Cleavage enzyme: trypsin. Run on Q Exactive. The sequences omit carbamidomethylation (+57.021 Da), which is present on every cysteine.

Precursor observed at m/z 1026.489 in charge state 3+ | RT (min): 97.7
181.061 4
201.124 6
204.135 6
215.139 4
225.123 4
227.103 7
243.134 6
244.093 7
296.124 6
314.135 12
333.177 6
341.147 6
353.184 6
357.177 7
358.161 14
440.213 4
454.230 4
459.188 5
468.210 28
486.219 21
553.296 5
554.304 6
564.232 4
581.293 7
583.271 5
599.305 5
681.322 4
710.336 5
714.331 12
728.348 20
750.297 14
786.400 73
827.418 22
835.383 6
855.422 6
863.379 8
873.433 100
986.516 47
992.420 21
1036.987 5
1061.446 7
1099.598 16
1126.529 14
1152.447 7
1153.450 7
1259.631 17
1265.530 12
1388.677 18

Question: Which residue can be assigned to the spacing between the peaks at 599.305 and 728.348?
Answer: The two peaks differ by 129.043; this matches glutamate (E), residue mass 129.043.

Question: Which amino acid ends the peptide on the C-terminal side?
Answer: K, that is, lysine.

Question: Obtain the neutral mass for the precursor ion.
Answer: 3076.445 Da, where the mass equals 3 times (m/z − 1.00728).

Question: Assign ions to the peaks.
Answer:
- 204.135: y2
- 333.177: y3
- 786.400: y7
- 873.433: y8
- 986.516: y9
- 1099.598: y10
- 1259.631: y11
- 1388.677: y12
- 243.134: b2
- 486.219: b4
- 599.305: b5
- 728.348: b6
- 827.418: b7
- 855.422: y8-H2O
- 225.123: b2-H2O
- 353.184: b3-H2O
- 468.210: b4-H2O
- 581.293: b5-H2O
- 710.336: b6-H2O
- 215.139: a2
- 201.124: int IS
- 227.103: int PE
- 244.093: int QD
- 296.124: int PES-H2O
- 314.135: int PES
- 341.147: int PEN
- 357.177: int LQD
- 358.161: int DIE
- 454.230: int PENI
- 564.232: int PESYS
- 583.271: int PENIE

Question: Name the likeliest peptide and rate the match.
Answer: ELQDIEVPESYSGELECIISPENIEGK
Confidence: confident, 99%

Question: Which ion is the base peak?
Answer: m/z 873.433 = y8; the last 8 residues (SPENIEGK), charge 1+.

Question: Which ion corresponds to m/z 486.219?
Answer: mz=486.219; ion=b4; description=the first 4 residues (ELQD), charge 1+